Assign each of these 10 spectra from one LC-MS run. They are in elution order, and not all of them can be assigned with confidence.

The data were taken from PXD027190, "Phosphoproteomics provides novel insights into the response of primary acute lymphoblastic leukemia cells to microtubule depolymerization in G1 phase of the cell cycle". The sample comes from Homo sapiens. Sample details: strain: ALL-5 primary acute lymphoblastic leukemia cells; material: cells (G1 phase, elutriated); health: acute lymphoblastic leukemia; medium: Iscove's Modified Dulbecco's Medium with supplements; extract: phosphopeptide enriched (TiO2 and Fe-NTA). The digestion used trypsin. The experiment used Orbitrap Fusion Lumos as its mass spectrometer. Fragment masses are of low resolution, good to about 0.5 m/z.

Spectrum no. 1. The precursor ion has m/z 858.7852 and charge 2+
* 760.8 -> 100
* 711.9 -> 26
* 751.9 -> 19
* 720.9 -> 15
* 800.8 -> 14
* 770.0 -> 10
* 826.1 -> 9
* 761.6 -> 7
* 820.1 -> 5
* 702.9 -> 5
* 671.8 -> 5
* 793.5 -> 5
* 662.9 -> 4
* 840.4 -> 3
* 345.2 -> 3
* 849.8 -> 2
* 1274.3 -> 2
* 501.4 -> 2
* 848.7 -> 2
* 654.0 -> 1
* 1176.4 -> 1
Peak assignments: none made
First choice: none found

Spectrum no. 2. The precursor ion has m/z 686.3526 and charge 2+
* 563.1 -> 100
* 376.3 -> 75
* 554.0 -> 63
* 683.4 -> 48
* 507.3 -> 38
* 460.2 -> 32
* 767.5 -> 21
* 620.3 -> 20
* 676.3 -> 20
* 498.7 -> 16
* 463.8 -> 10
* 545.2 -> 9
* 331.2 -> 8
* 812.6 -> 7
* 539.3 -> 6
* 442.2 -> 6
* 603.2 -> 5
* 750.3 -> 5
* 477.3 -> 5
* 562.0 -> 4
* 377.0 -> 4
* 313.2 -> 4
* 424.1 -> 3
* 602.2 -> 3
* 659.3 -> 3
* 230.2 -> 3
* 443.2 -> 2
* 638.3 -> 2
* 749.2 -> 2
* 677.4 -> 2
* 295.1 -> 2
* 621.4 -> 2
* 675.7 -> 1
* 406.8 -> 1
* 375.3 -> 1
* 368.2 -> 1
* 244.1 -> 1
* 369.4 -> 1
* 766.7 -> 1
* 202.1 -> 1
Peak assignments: none made
First choice: no peptide assigned

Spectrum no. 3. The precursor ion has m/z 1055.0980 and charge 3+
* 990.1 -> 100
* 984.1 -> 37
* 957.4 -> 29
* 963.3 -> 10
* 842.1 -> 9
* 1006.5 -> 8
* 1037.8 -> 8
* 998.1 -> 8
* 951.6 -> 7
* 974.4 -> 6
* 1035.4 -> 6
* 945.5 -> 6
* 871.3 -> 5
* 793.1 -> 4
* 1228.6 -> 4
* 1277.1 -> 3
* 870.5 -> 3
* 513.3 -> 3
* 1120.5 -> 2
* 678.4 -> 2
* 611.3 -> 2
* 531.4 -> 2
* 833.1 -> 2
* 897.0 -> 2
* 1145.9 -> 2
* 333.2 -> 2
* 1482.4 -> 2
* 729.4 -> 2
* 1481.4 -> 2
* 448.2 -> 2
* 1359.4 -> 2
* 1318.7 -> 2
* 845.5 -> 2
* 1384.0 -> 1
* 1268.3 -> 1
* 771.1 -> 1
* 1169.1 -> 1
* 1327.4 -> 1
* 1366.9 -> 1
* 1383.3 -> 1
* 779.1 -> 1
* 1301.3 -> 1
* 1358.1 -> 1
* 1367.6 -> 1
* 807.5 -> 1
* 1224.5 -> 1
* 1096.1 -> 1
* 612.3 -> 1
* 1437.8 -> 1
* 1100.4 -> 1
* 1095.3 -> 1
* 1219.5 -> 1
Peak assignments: none made
First choice: unassigned

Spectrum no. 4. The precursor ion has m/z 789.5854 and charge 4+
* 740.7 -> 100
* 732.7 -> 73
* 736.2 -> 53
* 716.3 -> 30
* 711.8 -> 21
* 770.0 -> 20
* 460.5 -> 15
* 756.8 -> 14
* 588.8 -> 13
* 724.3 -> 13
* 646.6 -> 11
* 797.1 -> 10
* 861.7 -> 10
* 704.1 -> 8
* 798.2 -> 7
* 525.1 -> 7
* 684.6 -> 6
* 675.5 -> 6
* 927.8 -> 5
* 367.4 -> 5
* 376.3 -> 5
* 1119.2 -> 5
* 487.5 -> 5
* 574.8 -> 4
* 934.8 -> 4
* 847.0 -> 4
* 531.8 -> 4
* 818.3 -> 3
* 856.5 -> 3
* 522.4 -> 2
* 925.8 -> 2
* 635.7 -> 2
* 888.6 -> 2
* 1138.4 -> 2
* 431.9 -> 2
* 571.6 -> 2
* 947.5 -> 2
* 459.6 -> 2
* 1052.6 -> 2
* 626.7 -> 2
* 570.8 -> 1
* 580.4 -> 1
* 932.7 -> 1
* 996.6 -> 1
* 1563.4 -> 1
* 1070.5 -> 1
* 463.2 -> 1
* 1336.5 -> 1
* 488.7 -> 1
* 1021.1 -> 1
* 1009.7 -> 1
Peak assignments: none made
First choice: not identified

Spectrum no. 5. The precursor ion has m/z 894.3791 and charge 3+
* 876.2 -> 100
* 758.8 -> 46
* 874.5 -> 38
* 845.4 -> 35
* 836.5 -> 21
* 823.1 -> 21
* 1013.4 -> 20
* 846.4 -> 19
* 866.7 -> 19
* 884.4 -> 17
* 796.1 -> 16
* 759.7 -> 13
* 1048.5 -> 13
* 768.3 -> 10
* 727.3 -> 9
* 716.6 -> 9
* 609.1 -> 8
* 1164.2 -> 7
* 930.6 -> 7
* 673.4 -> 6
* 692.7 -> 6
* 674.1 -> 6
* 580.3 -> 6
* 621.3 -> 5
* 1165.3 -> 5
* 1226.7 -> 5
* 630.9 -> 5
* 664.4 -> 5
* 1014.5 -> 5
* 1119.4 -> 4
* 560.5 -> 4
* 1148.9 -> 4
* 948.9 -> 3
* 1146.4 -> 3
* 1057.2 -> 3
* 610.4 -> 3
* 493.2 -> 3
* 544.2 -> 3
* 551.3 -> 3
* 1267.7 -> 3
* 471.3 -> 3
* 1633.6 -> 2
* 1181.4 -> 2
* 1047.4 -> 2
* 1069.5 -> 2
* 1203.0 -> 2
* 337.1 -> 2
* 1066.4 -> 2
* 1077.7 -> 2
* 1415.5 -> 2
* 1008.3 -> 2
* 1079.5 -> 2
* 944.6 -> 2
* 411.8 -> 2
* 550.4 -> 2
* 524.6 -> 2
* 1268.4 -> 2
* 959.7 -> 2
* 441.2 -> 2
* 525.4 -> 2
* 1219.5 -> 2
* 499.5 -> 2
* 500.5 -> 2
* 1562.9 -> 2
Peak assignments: none made
First choice: none found

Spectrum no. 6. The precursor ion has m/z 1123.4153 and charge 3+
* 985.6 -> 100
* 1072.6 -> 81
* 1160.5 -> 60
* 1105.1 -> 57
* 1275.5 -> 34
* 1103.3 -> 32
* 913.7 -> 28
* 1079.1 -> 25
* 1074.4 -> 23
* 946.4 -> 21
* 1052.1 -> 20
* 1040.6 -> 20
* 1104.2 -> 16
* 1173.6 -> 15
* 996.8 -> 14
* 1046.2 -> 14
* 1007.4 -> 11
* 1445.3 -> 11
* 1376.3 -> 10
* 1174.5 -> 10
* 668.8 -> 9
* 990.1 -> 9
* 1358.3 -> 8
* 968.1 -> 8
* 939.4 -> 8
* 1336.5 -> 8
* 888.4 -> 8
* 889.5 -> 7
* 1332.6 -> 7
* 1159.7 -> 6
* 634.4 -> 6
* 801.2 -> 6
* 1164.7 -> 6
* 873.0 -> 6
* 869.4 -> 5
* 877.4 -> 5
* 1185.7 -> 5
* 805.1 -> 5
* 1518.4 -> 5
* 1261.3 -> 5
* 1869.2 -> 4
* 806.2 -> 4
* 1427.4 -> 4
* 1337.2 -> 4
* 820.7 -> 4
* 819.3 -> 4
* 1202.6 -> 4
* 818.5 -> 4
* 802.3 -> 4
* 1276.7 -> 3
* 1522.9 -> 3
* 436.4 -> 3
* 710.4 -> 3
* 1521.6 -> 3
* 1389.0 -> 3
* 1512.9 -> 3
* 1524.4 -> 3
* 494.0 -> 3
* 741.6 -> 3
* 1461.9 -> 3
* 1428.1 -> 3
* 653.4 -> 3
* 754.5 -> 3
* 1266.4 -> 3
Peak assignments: none made
First choice: unknown

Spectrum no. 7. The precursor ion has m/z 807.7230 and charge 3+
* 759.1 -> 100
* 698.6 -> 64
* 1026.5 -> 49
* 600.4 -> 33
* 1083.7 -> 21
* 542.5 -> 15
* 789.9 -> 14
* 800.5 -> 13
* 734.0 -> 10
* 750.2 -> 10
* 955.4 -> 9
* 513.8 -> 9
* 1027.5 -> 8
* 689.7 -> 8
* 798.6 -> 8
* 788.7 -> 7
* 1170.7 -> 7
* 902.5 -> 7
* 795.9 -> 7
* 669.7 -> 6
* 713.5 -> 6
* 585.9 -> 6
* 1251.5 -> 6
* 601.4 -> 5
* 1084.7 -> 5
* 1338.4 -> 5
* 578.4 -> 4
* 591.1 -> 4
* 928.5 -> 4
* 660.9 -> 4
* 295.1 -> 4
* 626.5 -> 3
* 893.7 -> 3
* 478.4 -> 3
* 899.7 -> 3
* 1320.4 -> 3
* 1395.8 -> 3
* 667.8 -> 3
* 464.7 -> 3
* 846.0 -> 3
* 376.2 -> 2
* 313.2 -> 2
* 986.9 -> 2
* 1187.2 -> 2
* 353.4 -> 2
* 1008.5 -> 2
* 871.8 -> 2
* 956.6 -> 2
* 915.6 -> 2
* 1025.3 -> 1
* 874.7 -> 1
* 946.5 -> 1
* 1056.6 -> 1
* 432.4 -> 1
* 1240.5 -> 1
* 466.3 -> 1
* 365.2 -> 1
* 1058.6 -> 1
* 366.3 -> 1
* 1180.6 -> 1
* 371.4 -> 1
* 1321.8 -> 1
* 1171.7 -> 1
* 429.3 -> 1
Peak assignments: none made
First choice: no reliable match

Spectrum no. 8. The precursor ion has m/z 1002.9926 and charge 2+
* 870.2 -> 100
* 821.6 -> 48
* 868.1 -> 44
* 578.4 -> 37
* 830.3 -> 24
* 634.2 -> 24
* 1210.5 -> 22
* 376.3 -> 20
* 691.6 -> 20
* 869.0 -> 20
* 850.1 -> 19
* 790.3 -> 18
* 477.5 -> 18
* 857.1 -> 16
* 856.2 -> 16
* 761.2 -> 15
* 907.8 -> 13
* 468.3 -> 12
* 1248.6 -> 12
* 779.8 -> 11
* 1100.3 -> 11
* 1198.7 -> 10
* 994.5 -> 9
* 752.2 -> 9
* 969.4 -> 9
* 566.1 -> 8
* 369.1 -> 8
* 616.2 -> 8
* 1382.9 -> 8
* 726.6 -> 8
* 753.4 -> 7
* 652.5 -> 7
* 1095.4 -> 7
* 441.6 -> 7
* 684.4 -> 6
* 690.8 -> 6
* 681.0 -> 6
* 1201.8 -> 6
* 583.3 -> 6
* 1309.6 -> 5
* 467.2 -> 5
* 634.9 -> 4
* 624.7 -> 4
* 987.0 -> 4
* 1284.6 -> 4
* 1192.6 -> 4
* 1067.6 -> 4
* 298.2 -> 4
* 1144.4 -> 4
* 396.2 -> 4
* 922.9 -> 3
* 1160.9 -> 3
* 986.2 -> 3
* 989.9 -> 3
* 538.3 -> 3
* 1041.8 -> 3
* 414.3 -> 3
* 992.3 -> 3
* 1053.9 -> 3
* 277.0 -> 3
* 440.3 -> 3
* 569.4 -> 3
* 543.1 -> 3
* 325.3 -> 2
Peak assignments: none made
First choice: none found

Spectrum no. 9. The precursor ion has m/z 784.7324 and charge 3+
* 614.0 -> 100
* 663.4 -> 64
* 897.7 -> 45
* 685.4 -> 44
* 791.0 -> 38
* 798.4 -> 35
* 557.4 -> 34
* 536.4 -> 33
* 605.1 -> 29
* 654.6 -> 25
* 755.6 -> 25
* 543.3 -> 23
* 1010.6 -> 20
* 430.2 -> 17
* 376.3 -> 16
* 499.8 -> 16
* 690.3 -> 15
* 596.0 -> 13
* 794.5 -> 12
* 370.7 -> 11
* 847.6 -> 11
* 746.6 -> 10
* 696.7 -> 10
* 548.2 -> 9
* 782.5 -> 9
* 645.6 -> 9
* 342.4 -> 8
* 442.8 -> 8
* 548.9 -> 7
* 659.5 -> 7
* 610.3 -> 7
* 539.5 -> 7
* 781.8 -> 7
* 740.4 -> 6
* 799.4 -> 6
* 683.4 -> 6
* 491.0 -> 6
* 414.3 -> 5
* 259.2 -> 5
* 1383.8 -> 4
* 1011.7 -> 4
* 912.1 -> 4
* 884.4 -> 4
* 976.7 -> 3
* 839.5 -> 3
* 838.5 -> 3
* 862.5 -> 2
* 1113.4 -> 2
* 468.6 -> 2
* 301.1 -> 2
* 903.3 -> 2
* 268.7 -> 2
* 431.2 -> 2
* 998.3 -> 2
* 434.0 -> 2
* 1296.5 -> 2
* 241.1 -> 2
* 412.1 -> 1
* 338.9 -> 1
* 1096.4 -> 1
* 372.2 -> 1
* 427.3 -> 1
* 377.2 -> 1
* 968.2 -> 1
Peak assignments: none made
First choice: none found

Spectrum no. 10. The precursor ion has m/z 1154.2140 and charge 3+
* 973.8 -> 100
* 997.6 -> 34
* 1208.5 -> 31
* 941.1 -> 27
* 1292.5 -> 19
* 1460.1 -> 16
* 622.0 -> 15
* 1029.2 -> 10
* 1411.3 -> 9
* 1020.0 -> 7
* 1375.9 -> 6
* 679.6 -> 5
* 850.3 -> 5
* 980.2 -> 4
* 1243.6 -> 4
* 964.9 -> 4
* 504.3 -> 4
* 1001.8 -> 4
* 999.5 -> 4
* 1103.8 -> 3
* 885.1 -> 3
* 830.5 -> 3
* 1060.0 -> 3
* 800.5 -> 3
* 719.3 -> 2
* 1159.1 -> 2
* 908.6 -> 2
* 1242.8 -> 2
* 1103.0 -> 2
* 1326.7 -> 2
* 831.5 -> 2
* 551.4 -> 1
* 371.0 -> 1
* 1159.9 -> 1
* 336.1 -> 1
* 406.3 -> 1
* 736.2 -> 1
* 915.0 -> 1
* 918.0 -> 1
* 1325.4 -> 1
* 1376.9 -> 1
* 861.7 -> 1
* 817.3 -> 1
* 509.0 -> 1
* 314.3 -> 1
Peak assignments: none made
First choice: unassigned